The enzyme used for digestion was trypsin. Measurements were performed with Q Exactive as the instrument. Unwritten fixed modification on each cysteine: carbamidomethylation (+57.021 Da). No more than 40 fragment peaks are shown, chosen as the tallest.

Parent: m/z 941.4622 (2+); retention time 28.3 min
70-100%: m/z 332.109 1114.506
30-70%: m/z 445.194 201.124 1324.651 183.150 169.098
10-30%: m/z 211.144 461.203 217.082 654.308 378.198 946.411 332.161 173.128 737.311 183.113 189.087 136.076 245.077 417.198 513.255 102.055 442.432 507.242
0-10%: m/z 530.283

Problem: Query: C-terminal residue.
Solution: Lysine, symbol K.

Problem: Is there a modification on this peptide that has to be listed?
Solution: Modifications to report: none.

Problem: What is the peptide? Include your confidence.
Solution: LSEDLPLPAYEFESSGK 99%

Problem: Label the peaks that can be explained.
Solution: 102.055 imm. E | 136.076 imm. Y | 169.098 int(PA) | 173.128 a2+ | 183.113 b2-H2O+ | 183.150 int(LP-CO) | 189.087 int(SE-CO) | 201.124 b2+ | 211.144 int(LP) | 217.082 int(SE) | 245.077 int(ED) | 332.109 int(SED) | 332.161 int(PAY) | 378.198 y4+ | 417.198 a4+ | 445.194 b4+ | 461.203 int(PAYE) | 507.242 y5+ | 654.308 y6+ | 737.311 int(PAYEFE) | 946.411 y8+ | 1114.506 y10+ | 1324.651 y12+

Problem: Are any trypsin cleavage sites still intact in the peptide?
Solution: No missed sites.

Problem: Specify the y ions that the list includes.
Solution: y4, y5, y6, y8, y10 and y12.

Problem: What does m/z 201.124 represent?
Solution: Identity of m/z 201.124: b2+ - the first 2 residues (LS), charge 1+.